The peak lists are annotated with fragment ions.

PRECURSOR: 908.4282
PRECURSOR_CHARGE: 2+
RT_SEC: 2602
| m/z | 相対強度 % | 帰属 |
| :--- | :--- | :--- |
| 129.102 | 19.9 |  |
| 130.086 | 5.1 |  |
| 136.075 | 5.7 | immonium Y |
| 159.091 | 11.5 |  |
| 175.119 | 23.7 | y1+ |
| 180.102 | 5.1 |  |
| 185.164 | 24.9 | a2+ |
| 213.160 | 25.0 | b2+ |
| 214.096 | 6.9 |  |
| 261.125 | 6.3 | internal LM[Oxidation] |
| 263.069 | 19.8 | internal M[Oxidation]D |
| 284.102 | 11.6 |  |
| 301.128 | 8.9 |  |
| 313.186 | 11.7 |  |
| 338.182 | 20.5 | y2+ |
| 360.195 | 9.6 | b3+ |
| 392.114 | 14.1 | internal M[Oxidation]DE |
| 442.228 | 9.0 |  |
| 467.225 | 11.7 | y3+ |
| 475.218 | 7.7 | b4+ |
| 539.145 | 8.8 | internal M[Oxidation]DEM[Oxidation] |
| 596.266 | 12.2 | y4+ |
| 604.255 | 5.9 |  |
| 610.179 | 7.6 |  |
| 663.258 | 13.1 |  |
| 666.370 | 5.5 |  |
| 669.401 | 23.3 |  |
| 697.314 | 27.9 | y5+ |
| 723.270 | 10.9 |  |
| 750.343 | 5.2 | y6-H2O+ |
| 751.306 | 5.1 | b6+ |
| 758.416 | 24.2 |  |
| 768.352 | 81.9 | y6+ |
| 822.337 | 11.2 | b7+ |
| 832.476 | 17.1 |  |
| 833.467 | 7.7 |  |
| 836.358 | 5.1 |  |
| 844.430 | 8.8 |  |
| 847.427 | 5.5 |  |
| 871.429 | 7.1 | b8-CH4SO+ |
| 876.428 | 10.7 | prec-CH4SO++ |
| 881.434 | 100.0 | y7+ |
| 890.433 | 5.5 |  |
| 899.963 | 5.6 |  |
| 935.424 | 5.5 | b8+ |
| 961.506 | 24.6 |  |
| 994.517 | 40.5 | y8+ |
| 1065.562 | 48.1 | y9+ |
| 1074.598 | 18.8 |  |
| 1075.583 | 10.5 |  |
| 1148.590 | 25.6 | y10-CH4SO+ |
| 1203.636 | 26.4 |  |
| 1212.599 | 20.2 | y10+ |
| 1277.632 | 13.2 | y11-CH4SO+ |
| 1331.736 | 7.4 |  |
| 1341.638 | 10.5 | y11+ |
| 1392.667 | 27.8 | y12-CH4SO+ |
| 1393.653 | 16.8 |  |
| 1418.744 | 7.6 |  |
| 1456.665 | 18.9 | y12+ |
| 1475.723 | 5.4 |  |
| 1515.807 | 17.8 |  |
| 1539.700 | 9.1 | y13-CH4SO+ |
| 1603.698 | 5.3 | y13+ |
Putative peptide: VLM[Oxidation]DEM[Oxidation]AIIATEEYR
Reliability: 99%
Mods: oxidation on M3 and oxidation on M6 | Cleavages seen: 13 of 14 | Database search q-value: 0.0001 | Observed mass: 1814.842 Da | Order not shown by the fragments: V1-L2

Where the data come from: The sample is from Arabidopsis thaliana. The study examines how Rubisco large subunit (RbcL) in Arabidopsis is processed at its N-terminus by chloroplast aminopeptidases (MetAP1C, AMPP2) and the acetyltransferase GNAT7. It asks how disrupting this pathway affects Rubisco assembly, stimulation and stability. This dataset is a quantitative proteome analysis related to AMPP2. Digest: trypsin. Precursors were fragmented using HCD; instrument: Orbitrap Exploris 480.